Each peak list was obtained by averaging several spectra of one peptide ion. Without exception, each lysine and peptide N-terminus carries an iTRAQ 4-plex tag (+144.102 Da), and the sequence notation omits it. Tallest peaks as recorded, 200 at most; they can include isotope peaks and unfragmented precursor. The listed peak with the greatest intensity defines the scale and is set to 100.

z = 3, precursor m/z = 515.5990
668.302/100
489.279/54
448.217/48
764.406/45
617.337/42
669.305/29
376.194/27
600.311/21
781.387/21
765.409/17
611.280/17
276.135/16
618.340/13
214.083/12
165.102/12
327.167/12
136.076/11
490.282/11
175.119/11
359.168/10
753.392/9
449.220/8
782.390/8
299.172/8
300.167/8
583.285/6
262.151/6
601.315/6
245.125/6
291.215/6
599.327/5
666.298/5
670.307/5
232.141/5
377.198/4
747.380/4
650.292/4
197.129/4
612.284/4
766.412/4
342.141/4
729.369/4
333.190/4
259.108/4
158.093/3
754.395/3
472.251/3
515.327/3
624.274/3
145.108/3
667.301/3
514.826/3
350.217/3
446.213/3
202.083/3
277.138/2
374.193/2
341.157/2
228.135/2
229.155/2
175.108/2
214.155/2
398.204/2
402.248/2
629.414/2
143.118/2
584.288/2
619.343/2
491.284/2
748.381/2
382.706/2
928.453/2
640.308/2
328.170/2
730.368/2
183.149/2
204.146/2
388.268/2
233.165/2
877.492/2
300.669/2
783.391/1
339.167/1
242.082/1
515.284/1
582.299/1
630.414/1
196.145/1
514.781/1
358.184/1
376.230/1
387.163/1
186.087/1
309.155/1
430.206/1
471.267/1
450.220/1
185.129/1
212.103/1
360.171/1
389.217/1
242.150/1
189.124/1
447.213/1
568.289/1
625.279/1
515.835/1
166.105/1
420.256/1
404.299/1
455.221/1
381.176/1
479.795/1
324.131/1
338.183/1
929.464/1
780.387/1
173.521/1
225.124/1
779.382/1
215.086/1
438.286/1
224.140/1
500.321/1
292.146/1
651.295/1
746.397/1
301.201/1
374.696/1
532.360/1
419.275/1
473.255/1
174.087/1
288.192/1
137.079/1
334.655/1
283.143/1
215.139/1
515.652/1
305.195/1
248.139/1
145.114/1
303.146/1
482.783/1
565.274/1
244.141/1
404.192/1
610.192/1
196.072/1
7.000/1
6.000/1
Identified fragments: 175.119 -> y1 +R, 262.151 -> y2 +S, 376.194 -> y3 +N, 489.279 -> y4 +I, 617.337 -> y5 +Q, 764.406 -> y6 +F, 382.706 -> y6^2, 877.492 -> y7 +I, 232.141 -> b1 +S, 333.190 -> b2 +T, 448.217 -> b3 +D, 611.280 -> b4 +Y, 668.302 -> b5 +G, 781.387 -> b6 +I, 928.453 -> b7 +F, 158.093 -> y1-NH3, 244.141 -> y2-H2O, 245.125 -> y2-NH3, 358.184 -> y3-H2O, 359.168 -> y3-NH3, 471.267 -> y4-H2O, 472.251 -> y4-NH3, 599.327 -> y5-H2O, 600.311 -> y5-NH3, 300.167 -> y5-H2O^2, 746.397 -> y6-H2O, 747.380 -> y6-NH3, 374.193 -> y6-NH3^2, 430.206 -> b3-H2O, 650.292 -> b5-H2O, 204.146 -> a1, 305.195 -> a2, 583.285 -> a4, 640.308 -> a5, 753.392 -> a6, 174.087 -> internal-NS-CO, 202.083 -> internal-NS, 214.155 -> internal-QI-CO, 228.135 -> internal-IN, 242.150 -> internal-QI, 248.139 -> internal-FQ-CO, 276.135 -> internal-FQ, 389.217 -> internal-IFQ, 136.076 -> imm. Y, 145.108 -> intact tag, 137.079 -> imm. Y 13C, 277.138 -> internal-FQ 13C, 300.669 -> y5-H2O^2 13C, 360.171 -> y3-NH3 13C, 374.696 -> y6-NH3^2 13C, 377.198 -> y3 13C, 449.220 -> b3 13C, 450.220 -> b3 13C2, 473.255 -> y4-NH3 13C, 490.282 -> y4 13C, 491.284 -> y4 13C2, 584.288 -> a4 13C, 601.315 -> y5-NH3 13C, 612.284 -> b4 13C, 618.340 -> y5 13C, 619.343 -> y5 13C2, 651.295 -> b5-H2O 13C, 669.305 -> b5 13C, 670.307 -> b5 13C2, 748.381 -> y6-NH3 13C, 754.395 -> a6 13C, 765.409 -> y6 13C, 766.412 -> y6 13C2, 782.390 -> b6 13C, 783.391 -> b6 13C2, 929.464 -> b7 13C
Best match: STDYGIFQINSR
Match probability: 0.99
Runners-up: none close
Theoretical neutral mass: 1543.7753 Da
Matched intensity: 80%
Bonds covered: 11 of 11
Residues the ladder does not order: none

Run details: Species: Plasmodium falciparum. MS2 fragmentation method: HCD.